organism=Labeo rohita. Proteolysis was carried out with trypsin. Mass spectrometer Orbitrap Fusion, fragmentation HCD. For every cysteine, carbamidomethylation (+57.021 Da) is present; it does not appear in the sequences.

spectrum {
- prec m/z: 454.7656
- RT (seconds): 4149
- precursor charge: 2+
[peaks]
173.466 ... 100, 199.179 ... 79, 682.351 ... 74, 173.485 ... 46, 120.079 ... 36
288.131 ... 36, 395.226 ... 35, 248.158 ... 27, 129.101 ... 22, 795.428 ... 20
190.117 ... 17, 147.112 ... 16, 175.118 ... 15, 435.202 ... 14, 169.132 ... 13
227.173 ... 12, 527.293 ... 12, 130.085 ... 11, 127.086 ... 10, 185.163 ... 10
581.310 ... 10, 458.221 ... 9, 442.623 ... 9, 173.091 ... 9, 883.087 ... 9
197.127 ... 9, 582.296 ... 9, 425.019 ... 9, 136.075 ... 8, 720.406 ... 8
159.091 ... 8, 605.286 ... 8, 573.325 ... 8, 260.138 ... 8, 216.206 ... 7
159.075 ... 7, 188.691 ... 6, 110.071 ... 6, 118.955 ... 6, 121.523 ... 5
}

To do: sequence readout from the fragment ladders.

With m/z 454.7656 and charge 2+, the precursor has a neutral mass of 907.517 Da.

Stepping through the y ions from the C-terminus, beginning from water plus a proton (19.018):
y1 147.112: +128.094 = K
y2 248.158: +101.046 = T
y3 395.226: +147.068 = F
y5 682.351: +287.125 = a gap (could be M + R, or T + W, in either order)
y6 795.428: +113.077 = L/I
How far from the last y ion to MH+? 113.10 = L/I

From these steps alone: LL[287.125]FTK. I and L are not distinguished.

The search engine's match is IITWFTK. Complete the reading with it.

287.125 Da is TW, whose residues add up to 287.127.
Whole peptide: calculated 907.517 Da, measured 907.517.

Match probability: 99%
Annotation:
mz,ion
147.112,y_1 +K
248.158,y_2 +T
395.226,y_3 +F
682.351,y_5 +TW
795.428,y_6 +I
227.173,b_2 +II
129.101,y_1-H2O
130.085,y_1-NH3
199.179,a_2
260.138,int TW-CO
288.131,int TW
435.202,int TWF
120.079,immonium F
159.091,immonium W